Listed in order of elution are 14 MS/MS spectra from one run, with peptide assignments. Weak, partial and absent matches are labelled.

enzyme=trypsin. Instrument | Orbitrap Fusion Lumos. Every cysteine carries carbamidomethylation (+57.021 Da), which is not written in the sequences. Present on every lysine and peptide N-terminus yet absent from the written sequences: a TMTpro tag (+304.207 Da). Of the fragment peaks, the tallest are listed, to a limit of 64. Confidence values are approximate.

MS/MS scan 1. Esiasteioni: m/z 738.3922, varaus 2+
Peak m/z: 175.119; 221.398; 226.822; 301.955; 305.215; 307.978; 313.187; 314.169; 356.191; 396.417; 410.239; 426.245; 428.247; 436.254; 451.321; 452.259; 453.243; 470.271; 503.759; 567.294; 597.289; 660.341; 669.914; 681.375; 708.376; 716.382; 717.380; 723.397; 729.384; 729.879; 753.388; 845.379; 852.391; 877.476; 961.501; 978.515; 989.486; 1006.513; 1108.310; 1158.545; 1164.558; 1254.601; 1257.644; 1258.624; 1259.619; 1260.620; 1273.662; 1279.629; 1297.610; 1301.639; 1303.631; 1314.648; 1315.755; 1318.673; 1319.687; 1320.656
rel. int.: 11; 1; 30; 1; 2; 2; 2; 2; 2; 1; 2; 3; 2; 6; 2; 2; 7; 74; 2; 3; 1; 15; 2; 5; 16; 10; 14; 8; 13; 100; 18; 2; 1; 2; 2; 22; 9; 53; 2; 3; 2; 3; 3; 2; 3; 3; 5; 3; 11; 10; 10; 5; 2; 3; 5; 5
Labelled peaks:
* 175.12 = y1 +R
* 470.27 = y4 +PPT
* 753.39 = y7 +PGE
* 436.25 = b1 +M
* 567.29 = b2 +M
* 723.40 = b3 +R
* 877.48 = b5 +PG
* 1006.51 = b6 +E
* 503.76 = b6²⁺
* 356.19 = y3-NH3
* 452.26 = y4-H2O
* 453.24 = y4-NH3
* 989.49 = b6-NH3
* 978.52 = a6
* 729.38 = precursor-H2O²⁺
* 729.88 = precursor-NH3²⁺
* 305.22 = tag ion
Call: MMRPGEPPTR
Confidence: very strong, 99%
Alternative assignments: n/a
Calculated mass: 1474.7709 Da
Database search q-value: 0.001
Precursor neutral mass: 1474.770 Da

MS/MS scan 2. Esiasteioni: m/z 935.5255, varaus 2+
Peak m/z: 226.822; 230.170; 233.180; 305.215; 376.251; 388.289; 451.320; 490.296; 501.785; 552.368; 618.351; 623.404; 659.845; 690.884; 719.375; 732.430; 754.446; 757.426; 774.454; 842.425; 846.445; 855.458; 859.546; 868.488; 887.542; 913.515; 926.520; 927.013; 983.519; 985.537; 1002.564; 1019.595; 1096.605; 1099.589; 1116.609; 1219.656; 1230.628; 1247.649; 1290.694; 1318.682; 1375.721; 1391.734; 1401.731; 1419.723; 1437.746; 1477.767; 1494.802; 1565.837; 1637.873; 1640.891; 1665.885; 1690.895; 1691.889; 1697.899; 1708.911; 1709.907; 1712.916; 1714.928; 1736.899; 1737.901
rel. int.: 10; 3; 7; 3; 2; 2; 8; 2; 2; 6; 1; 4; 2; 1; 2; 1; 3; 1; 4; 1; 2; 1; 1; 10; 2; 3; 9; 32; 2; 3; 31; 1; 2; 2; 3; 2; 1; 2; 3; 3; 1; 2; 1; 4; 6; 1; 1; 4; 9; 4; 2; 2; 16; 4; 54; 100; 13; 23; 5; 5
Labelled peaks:
* 451.32 = y1 +K
* 552.37 = y2 +T
* 623.40 = y3 +A
* 754.45 = y4 +M
* 868.49 = y5 +N
* 983.52 = y6 +D
* 1096.61 = y7 +L
* 690.88 = y9²⁺ +QR
* 1494.80 = y10 +N
* 376.25 = b1 +A
* 490.30 = b2 +N
* 618.35 = b3 +Q
* 774.45 = b4 +R
* 887.54 = b5 +L
* 1002.56 = b6 +D
* 501.79 = b6²⁺
* 1116.61 = b7 +N
* 1247.65 = b8 +M
* 1318.68 = b9 +A
* 659.85 = b9²⁺
* 1419.72 = b10 +T
* 1477.77 = y10-NH3
* 757.43 = b4-NH3
* 985.54 = b6-NH3
* 1099.59 = b7-NH3
* 1230.63 = b8-NH3
* 1401.73 = b10-H2O
* 859.55 = a5
* 1219.66 = a8
* 1290.69 = a9
* 1391.73 = a10
* 926.52 = precursor-H2O²⁺
* 927.01 = precursor-NH3²⁺
* 305.22 = tag ion
Call: ANQRLDNMATK
Confidence: very strong, 99%
Alternative assignments: n/a
Calculated mass: 1869.0388 Da
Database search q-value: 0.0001
Precursor neutral mass: 1869.036 Da

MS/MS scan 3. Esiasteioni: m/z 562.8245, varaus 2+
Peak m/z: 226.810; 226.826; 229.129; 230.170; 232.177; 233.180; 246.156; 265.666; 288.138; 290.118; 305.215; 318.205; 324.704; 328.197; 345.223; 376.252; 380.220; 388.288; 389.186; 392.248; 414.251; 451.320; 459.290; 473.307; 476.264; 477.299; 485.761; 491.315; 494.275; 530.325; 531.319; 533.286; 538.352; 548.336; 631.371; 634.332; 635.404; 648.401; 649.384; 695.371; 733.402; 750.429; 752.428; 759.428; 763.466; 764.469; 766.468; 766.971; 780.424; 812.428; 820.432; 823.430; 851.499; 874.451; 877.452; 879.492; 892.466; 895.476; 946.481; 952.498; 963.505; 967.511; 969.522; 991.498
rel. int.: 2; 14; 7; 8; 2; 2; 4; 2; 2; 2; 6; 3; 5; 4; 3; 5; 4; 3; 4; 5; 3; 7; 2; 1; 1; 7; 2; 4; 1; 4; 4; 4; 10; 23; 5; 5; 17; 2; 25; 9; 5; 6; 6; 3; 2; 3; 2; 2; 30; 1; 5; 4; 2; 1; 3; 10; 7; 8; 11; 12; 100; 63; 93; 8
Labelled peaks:
* 246.16 = y2 +AR
* 345.22 = y3 +V
* 476.26 = y4 +M
* 533.29 = y5 +G
* 634.33 = y6 +T
* 733.40 = y7 +V
* 392.25 = b1 +S
* 491.32 = b2 +V
* 649.38 = b4 +TG
* 780.42 = b5 +M
* 879.49 = b6 +V
* 229.13 = y2-NH3
* 328.20 = y3-NH3
* 473.31 = b2-H2O
* 631.37 = b4-H2O
* 752.43 = a5
* 851.50 = a6
* 305.22 = tag ion
Call: SVTGMVAR
Confidence: very strong, 99%
Alternative assignments: n/a
Calculated mass: 1123.6344 Da
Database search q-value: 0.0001
Precursor neutral mass: 1123.634 Da

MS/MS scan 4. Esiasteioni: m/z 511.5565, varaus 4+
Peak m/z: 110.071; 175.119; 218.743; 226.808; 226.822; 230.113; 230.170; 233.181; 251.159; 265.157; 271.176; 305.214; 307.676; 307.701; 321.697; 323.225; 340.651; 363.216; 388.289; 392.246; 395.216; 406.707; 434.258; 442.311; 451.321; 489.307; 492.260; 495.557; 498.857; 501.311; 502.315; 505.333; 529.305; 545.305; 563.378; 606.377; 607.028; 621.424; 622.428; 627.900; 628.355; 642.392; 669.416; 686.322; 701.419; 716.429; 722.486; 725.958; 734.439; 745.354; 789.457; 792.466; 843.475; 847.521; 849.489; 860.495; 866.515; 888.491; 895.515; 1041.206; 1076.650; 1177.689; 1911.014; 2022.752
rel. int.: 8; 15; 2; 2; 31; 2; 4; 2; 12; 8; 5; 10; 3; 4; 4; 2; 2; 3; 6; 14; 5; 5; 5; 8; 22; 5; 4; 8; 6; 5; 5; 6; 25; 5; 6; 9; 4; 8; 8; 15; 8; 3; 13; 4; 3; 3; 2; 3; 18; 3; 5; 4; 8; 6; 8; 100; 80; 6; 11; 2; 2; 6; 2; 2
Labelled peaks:
* 451.32 = y1 +K
* 442.31 = y2²⁺ +K
* 498.86 = y3²⁺ +L
* 563.38 = y4²⁺ +E
* 627.90 = y5²⁺ +E
* 701.42 = y6²⁺ +M[Oxidation]
* 392.25 = b1 +S
* 529.31 = b2 +H
* 265.16 = b2²⁺
* 642.39 = b3 +L
* 321.70 = b3²⁺
* 395.22 = b4²⁺ +M[Oxidation]
* 669.42 = y6-CH4SO²⁺
* 501.31 = a2
* 495.56 = precursor-CH4SO⁴⁺
* 110.07 = H immonium
* 305.21 = tag ion
Call: SHLM[Oxidation]EELKK
Confidence: very strong, 99%
Alternative assignments: n/a
Calculated mass: 2042.2016 Da
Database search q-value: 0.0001
Precursor neutral mass: 2042.197 Da

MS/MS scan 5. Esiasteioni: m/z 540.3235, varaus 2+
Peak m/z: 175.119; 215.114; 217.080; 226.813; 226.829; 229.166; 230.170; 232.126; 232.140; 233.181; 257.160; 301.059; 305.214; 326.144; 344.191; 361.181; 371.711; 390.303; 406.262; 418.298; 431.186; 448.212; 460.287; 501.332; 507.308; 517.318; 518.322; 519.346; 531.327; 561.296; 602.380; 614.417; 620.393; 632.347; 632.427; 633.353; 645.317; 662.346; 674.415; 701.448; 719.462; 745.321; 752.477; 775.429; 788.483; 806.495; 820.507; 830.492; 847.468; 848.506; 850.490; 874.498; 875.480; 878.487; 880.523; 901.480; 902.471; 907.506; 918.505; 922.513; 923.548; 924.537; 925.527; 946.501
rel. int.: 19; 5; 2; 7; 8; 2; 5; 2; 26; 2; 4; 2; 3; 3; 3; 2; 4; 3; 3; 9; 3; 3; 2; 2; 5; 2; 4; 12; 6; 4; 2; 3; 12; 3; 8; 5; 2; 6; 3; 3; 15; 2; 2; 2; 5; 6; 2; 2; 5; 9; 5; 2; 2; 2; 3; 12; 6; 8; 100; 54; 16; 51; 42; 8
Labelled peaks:
* 175.12 = y1 +R
* 232.14 = y2 +G
* 361.18 = y3 +E
* 448.21 = y4 +S
* 561.30 = y5 +I
* 662.35 = y6 +T
* 418.30 = b1 +L
* 519.35 = b2 +T
* 632.43 = b3 +I
* 719.46 = b4 +S
* 848.51 = b5 +E
* 215.11 = y2-NH3
* 431.19 = y4-NH3
* 645.32 = y6-NH3
* 501.33 = b2-H2O
* 614.42 = b3-H2O
* 701.45 = b4-H2O
* 830.49 = b5-H2O
* 390.30 = a1
* 820.51 = a5
* 305.21 = tag ion
Call: LTISEGR
Confidence: moderate, 80%
Alternative assignments: ITLSEGR (very weak, 15%)
Precursor neutral mass: 1078.632 Da
Probably mixed in: TTIVSVR/2 at m/z 540.34, with y4 460.29, b2 507.31, b3 620.39, y6 674.42, b5 806.50

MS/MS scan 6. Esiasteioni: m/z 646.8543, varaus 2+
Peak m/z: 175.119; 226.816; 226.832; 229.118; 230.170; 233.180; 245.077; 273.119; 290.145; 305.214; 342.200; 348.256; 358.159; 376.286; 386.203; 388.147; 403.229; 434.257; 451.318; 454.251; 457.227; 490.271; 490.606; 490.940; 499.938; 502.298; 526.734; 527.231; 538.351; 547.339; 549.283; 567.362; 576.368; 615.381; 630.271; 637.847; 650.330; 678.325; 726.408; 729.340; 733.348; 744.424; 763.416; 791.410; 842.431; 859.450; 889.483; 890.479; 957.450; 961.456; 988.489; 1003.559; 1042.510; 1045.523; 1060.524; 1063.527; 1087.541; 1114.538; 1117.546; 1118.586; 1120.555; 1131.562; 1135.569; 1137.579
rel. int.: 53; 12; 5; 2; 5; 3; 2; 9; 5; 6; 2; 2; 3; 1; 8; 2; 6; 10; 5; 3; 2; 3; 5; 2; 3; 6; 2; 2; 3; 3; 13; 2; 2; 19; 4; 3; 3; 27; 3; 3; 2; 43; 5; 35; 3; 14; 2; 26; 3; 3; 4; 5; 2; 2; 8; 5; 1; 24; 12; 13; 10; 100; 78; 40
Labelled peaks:
* 175.12 = y1 +R
* 290.15 = y2 +D
* 403.23 = y3 +I
* 502.30 = y4 +V
* 615.38 = y5 +I
* 744.42 = y6 +E
* 859.45 = y7 +D
* 434.26 = b1 +E
* 549.28 = b2 +D
* 678.33 = b3 +E
* 791.41 = b4 +I
* 890.48 = b5 +V
* 1003.56 = b6 +I
* 1118.59 = b7 +D
* 273.12 = y2-NH3
* 386.20 = y3-NH3
* 726.41 = y6-H2O
* 842.43 = y7-NH3
* 650.33 = a3
* 763.42 = a4
* 637.85 = precursor-H2O²⁺
* 229.12 = internal ID
* 245.08 = internal DE
* 342.20 = internal EIV
* 358.16 = internal DEI
* 457.23 = internal DEIV
* 305.21 = tag ion
Call: EDEIVIDR
Confidence: very strong, 99%
Alternative assignments: n/a
Calculated mass: 1291.6944 Da
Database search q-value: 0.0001
Precursor neutral mass: 1291.694 Da

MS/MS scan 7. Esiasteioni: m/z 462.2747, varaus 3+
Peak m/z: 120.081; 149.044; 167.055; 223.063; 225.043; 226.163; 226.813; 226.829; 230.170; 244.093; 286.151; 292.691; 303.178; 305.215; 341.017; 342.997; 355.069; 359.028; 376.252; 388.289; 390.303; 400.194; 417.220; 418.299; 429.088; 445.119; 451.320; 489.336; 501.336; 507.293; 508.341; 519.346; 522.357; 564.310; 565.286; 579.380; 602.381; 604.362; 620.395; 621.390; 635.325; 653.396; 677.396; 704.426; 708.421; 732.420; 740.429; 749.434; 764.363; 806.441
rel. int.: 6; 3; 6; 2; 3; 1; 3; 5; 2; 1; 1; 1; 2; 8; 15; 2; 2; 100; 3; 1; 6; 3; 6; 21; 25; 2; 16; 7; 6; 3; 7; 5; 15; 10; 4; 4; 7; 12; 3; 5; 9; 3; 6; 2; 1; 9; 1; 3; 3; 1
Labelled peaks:
* 451.32 = y1 +K
* 226.16 = y1²⁺
* 508.34 = y2 +G
* 579.38 = y3 +A
* 708.42 = y4 +E
* 376.25 = b1 +A
* 507.29 = b2 +M
* 564.31 = b3 +G
* 677.40 = b4 +I
* 806.44 = b5 +E
* 305.22 = tag ion
Call: AMGIEAGK
Confidence: strong, 90%
Alternative assignments: IADQMAK (very weak, 5%)
Calculated mass: 1383.8041 Da
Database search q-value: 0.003
Precursor neutral mass: 1383.802 Da
Probably mixed in: ITTEAFNQR/3 at m/z 461.92, with y2 303.18, y3 417.22, b2 519.35, b3 620.40, y5 635.33, b4 749.43

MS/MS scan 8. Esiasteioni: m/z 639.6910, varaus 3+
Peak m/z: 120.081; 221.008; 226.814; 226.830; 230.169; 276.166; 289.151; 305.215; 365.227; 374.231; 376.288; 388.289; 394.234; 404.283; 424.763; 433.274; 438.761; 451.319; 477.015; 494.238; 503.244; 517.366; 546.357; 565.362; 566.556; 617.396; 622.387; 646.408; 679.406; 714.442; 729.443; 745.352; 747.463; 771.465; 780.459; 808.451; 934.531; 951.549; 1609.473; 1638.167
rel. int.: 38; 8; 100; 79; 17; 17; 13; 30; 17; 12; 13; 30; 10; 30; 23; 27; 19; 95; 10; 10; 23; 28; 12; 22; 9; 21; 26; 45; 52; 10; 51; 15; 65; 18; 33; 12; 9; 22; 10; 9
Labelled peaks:
* 451.32 = y1 +K
* 565.36 = y2 +N
* 622.39 = y3 +G
* 679.41 = y4 +G
* 808.45 = y5 +E
* 404.28 = b1 +V
* 517.37 = b2 +I
* 646.41 = b3 +E
* 747.46 = b4 +T
* 951.55 = b6 +FG
* 729.44 = b4-H2O
* 376.29 = a1
* 120.08 = F immonium
* 305.22 = tag ion
Call: VIETFGASEGGNK
Confidence: very strong, 99%
Alternative assignments: n/a
Calculated mass: 1916.0500 Da
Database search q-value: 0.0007
Precursor neutral mass: 1916.051 Da

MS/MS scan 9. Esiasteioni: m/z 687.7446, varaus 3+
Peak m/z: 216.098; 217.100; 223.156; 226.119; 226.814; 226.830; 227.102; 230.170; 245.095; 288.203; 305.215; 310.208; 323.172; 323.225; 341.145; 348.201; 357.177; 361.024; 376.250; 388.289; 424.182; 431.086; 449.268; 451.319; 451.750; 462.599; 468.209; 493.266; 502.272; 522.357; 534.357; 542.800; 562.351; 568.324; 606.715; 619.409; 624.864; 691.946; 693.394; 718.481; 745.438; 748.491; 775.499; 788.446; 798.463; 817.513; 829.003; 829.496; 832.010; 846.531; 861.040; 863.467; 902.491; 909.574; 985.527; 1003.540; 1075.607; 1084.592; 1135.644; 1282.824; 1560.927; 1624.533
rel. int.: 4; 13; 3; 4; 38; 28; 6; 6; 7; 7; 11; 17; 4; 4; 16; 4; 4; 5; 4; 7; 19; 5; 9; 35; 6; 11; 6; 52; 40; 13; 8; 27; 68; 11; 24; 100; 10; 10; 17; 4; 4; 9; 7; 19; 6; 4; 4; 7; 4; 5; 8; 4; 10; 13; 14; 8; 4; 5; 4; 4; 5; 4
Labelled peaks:
* 451.32 = y1 +K
* 522.36 = y2 +A
* 619.41 = y3 +P
* 310.21 = y3²⁺
* 718.48 = y4 +V
* 775.50 = y5 +G
* 846.53 = y6 +A
* 449.27 = b2 +GS
* 562.35 = b3 +I
* 788.45 = b5 +PE
* 902.49 = b6 +N
* 1003.54 = b7 +T
* 693.39 = y11-NH3²⁺
* 798.46 = y13-NH3²⁺
* 985.53 = b7-H2O
* 1084.59 = b8-H2O
* 534.36 = a3
* 216.10 = internal NT
* 227.10 = internal PE
* 341.15 = internal PEN
* 305.22 = tag ion
Call: GSIPENTVIAGVPAK
Confidence: very strong, 99%
Alternative assignments: n/a
Calculated mass: 2060.2127 Da
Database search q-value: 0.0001
Precursor neutral mass: 2060.212 Da

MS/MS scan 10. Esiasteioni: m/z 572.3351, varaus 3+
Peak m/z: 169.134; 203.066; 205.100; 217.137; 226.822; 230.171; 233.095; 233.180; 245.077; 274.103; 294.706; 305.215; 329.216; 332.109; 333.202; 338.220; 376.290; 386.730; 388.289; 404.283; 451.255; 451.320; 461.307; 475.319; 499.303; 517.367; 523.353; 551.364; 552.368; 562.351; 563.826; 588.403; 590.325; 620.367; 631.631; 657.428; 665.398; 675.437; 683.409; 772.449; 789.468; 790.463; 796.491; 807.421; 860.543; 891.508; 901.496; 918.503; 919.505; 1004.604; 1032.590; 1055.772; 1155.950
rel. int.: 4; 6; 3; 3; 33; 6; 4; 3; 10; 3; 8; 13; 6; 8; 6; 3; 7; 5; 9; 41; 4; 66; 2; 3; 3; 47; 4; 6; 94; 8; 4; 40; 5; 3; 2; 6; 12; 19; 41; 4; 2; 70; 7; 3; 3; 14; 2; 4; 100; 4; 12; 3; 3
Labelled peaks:
* 451.32 = y1 +K
* 552.37 = y2 +T
* 683.41 = y3 +M
* 796.49 = y4 +L
* 404.28 = b1 +V
* 517.37 = b2 +I
* 588.40 = b3 +A
* 675.44 = b4 +S
* 790.46 = b5 +D
* 919.51 = b6 +E
* 1032.59 = b7 +L
* 665.40 = y3-H2O
* 333.20 = y3-H2O²⁺
* 657.43 = b4-H2O
* 772.45 = b5-H2O
* 901.50 = b6-H2O
* 376.29 = a1
* 891.51 = a6
* 203.07 = internal SD
* 205.10 = internal MT-CO
* 233.10 = internal MT
* 245.08 = internal DE
* 274.10 = internal ASD
* 332.11 = internal SDE
* 305.22 = tag ion
Call: VIASDELMTK
Confidence: very strong, 99%
Alternative assignments: n/a
Calculated mass: 1713.9832 Da
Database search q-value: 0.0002
Precursor neutral mass: 1713.983 Da

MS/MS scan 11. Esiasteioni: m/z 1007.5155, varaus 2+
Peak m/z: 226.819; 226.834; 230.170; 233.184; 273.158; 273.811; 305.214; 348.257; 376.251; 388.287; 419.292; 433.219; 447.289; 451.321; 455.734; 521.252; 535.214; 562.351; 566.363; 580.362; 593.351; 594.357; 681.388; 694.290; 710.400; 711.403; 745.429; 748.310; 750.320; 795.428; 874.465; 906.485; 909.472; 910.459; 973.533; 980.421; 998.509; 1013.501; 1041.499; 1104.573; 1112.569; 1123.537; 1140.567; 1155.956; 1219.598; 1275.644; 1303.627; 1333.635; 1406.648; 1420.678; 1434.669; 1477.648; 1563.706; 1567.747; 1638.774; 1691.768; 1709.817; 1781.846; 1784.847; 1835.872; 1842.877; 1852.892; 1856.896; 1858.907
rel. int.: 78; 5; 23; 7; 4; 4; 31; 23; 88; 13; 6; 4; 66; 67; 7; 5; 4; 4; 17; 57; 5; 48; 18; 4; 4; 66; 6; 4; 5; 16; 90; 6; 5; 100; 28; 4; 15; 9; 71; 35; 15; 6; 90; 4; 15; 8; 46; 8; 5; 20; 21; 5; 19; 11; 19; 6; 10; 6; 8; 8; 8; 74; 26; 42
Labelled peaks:
* 451.32 = y1 +K
* 580.36 = y2 +E
* 711.40 = y3 +M
* 874.47 = y4 +Y
* 973.53 = y5 +V
* 1104.57 = y6 +M
* 1219.60 = y7 +D
* 1333.64 = y8 +N
* 1420.68 = y9 +S
* 1567.75 = y10 +F
* 1638.77 = y11 +A
* 376.25 = b1 +A
* 447.29 = b2 +A
* 594.36 = b3 +F
* 681.39 = b4 +S
* 795.43 = b5 +N
* 910.46 = b6 +D
* 1041.50 = b7 +M
* 1140.57 = b8 +V
* 1303.63 = b9 +Y
* 1434.67 = b10 +M
* 1563.71 = b11 +E
* 562.35 = y2-H2O
* 1123.54 = b8-NH3
* 348.26 = a1
* 419.29 = a2
* 566.36 = a3
* 1013.50 = a7
* 1112.57 = a8
* 998.51 = precursor-H2O²⁺
* 305.21 = tag ion
Call: AAFSNDMVYMEK
Confidence: very strong, 99%
Alternative assignments: n/a
Calculated mass: 2013.0197 Da
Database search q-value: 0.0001
Precursor neutral mass: 2013.016 Da

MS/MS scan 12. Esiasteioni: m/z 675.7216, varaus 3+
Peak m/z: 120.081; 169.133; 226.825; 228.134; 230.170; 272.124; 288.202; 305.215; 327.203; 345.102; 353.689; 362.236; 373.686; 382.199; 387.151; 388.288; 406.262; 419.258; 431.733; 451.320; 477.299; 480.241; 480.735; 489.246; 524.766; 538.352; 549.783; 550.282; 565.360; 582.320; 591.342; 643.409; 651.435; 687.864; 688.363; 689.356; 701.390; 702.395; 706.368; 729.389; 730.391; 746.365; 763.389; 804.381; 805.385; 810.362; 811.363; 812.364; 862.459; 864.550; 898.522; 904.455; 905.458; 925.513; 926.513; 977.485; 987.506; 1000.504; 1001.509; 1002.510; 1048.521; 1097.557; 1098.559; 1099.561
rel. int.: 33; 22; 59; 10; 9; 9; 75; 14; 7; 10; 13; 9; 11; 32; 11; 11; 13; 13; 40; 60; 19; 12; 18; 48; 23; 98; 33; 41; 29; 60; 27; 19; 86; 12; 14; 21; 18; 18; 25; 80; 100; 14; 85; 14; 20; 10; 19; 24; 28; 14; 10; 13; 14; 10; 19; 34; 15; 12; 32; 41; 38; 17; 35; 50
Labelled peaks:
* 451.32 = y1 +K
* 538.35 = y2 +S
* 651.44 = y3 +L
* 864.55 = y5 +NV
* 406.26 = b1 +T
* 477.30 = b2 +A
* 591.34 = b3 +N
* 706.37 = b4 +D
* 763.39 = b5 +G
* 862.46 = b6 +V
* 977.49 = b7 +D
* 1048.52 = b8 +A
* 688.36 = b4-H2O
* 746.37 = b5-NH3
* 272.12 = internal DGV
* 327.20 = internal LNV
* 387.15 = internal DGVD
* 305.22 = tag ion
Call: TANDGVDALNVLSK
Confidence: very strong, 99%
Alternative assignments: n/a
Calculated mass: 2024.1399 Da
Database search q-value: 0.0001
Precursor neutral mass: 2024.143 Da
Probably mixed in: GGYFPVPPVDSAQDIR/3 at m/z 674.69, with y2 288.20, b2 419.26, b3 582.32, y6 689.36, b4 729.39, y7 804.38, b6 925.51, y9 1000.50, y10 1097.56

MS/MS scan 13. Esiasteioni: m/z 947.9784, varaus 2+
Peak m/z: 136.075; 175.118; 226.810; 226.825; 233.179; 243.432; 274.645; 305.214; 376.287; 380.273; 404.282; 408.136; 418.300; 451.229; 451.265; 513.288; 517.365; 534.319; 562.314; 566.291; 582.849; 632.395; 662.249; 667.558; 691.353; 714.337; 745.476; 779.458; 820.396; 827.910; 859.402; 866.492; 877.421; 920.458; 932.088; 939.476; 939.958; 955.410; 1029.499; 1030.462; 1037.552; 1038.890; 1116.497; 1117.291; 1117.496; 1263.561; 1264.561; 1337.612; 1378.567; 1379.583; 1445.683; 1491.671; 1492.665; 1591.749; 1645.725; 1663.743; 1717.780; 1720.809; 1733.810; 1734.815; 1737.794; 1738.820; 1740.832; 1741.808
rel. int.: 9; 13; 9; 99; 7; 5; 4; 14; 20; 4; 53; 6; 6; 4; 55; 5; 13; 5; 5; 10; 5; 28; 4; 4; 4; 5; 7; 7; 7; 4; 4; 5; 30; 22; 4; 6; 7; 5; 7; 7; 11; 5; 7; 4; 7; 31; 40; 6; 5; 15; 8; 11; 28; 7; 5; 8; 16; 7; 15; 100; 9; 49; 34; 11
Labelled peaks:
* 175.12 = y1 +R
* 451.27 = y3 +YL
* 566.29 = y4 +D
* 1116.50 = y9
* 1263.56 = y10 +F
* 1491.67 = y12 +ID
* 404.28 = b1 +V
* 517.37 = b2 +I
* 632.40 = b3 +D
* 779.46 = b4 +F
* 866.49 = b5 +S
* 1037.55 = b7 +GN
* 955.41 = y7-NH3
* 376.29 = a1
* 408.14 = internal YED
* 136.08 = Y immonium
* 305.21 = tag ion
* 1117.50 = y9 13C
* 1264.56 = y10 13C
Call: VIDFSGNYEDYLR
Confidence: very strong, 99%
Alternative assignments: n/a
Calculated mass: 1893.9433 Da
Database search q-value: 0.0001
Precursor neutral mass: 1893.942 Da

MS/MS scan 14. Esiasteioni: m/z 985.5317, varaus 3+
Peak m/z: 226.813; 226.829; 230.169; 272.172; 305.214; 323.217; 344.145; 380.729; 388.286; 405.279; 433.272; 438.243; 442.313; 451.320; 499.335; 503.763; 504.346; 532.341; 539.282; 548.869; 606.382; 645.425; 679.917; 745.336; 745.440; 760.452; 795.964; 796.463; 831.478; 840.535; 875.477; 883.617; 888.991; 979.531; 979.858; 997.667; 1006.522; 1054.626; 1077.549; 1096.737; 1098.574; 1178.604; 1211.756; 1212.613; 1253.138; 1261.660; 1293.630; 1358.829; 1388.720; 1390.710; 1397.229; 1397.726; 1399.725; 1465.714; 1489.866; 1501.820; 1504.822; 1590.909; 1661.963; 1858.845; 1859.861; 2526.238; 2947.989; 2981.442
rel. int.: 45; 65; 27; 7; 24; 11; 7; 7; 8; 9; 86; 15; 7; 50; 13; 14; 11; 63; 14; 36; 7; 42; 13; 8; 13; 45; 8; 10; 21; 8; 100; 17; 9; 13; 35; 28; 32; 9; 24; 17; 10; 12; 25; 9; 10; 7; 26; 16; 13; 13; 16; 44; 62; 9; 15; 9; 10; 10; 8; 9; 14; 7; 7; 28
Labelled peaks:
* 451.32 = y1 +K
* 883.62 = y2 +K
* 442.31 = y2²⁺
* 997.67 = y3 +N
* 499.34 = y3²⁺
* 1096.74 = y4 +V
* 548.87 = y4²⁺
* 1211.76 = y5 +D
* 606.38 = y5²⁺
* 1358.83 = y6 +F
* 679.92 = y6²⁺
* 1489.87 = y7 +M
* 745.44 = y7²⁺
* 1590.91 = y8 +T
* 795.96 = y8²⁺
* 1661.96 = y9 +A
* 831.48 = y9²⁺
* 888.99 = y10²⁺ +D
* 1261.66 = y17²⁺
* 433.27 = b1 +Q
* 532.34 = b2 +V
* 645.43 = b3 +I
* 760.45 = b4 +D
* 875.48 = b5 +D
* 1006.52 = b6 +M
* 1077.55 = b7 +A
* 1178.60 = b8 +T
* 1293.63 = b9 +D
* 1465.71 = b11 +AT
* 1858.85 = b14 +MFD
* 1253.14 = y17-NH3²⁺
* 405.28 = a1
* 504.35 = a2
* 979.53 = precursor-H2O³⁺
* 979.86 = precursor-NH3³⁺
* 344.15 = internal IDD
* 305.21 = tag ion
* 796.46 = y8²⁺ 13C
* 1859.86 = b14 13C
Call: QVIDDMATDATMFDVNKK
Confidence: very strong, 99%
Alternative assignments: n/a
Calculated mass: 2953.5711 Da
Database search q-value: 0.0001
Precursor neutral mass: 2953.573 Da